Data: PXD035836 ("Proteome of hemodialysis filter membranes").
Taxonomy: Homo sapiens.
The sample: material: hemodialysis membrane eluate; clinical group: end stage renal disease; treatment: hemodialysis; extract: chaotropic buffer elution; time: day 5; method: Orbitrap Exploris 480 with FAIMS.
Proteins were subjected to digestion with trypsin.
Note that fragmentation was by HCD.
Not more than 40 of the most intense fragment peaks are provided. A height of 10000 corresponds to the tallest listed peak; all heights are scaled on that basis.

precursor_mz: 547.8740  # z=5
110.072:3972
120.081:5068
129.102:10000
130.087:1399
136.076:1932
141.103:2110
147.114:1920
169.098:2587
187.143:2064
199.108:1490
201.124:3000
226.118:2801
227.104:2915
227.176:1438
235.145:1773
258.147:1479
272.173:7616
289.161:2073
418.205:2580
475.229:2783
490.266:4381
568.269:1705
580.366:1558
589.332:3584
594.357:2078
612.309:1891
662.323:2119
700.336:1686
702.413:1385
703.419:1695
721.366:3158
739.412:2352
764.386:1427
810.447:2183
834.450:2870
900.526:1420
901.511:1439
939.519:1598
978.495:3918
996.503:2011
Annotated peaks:
289.16 y2 +NR
418.21 y3 +E
475.23 y4 +G
169.10 b2 +AP
568.27 b11++
490.27 b5-H2O
141.10 a2
110.07 Imm-H
120.08 Imm-F
Peptide candidates:
* APEPISTQSHSVLILFHSDNSGENR (confidence 60%)
Observed mass: 2734.334 Da